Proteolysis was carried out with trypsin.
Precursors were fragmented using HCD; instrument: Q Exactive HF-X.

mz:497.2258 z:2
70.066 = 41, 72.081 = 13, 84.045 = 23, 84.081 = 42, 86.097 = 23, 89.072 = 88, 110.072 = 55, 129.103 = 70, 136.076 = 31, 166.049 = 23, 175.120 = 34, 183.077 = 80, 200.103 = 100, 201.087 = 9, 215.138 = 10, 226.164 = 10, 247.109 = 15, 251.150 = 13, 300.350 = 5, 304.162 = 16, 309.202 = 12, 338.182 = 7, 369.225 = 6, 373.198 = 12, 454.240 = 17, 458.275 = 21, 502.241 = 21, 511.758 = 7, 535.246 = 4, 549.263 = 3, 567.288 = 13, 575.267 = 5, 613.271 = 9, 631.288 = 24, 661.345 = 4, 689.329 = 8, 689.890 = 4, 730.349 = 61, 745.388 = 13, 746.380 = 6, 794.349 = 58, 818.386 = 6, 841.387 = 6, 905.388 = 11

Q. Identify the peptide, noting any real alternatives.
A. AQYEEM[+15.9949]AK[+8.0142] - almost certain

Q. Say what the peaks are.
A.
* 84.045 = Imm-E-H2O
* 136.076 = Imm-Y
* 183.077 = b2-NH3
* 200.103 = b2
* 226.164 = y2
* 309.202 = y3-CH4SO
* 373.198 = y3
* 502.241 = y4
* 567.288 = y5-CH4SO
* 613.271 = y5-H2O
* 631.288 = y5
* 730.349 = y6-CH4SO
* 794.349 = y6
* 905.388 = y7-NH3

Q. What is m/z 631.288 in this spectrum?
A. Identity of m/z 631.288: y5 - the last 5 residues (EEMAK), charge 1+.

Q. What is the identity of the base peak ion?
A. The peak at m/z 200.103 is b2: the first 2 residues (AQ), charge 1+.